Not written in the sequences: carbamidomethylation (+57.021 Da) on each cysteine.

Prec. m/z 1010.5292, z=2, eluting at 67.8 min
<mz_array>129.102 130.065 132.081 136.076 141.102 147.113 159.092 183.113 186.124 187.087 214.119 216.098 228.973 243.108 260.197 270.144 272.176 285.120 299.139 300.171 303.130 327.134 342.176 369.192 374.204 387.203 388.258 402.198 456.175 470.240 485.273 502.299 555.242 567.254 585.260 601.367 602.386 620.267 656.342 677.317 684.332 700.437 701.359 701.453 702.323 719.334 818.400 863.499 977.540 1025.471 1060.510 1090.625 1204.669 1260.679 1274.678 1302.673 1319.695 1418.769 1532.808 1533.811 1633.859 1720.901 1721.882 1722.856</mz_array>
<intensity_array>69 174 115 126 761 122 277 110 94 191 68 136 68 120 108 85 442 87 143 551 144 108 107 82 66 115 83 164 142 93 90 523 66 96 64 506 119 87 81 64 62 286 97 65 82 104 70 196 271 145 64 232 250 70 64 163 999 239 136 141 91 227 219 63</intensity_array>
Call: LWSTNVN[Deamidated]NLNYVVNQIK
Match confidence: high, 95%
PTMs: deamidation on N7 | Formula: C91H142N24O28 | Precursor error: +0.6 ppm | Order not shown by the fragments: L1-W2
Peak labels:
y1-H2O 129.10
imm Y 136.08
y1 147.11
imm W 159.09
NV-CO internal 186.12
NV internal 214.12
TN internal 216.10
NQ internal 243.11
y2 260.20
a2 272.18
STN-H2O internal 285.12
b2 300.17
STN internal 303.13
NLN internal 342.18
b3-H2O 369.19
b3 387.20
y3 388.26
STNV internal 402.20
b4-H2O 470.24
y4-NH3 485.27
y4 502.30
y5 601.37
b6-NH3 684.33
y6 700.44
b6 701.36
y7 863.50
y8 977.54
y9 1090.63
y10 1204.67
y11-NH3 1302.67
y11 1319.70
y12 1418.77
y13 1532.81
y13 13C 1533.81
y14 1633.86
y15 1720.90

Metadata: Experimental condition: organism: Metallosphaera javensis; material: whole cells; treatment: none (host monoculture). The proteins were cleaved with trypsin. Fragment spectra were generated by HCD and measured on Orbitrap Exploris 480.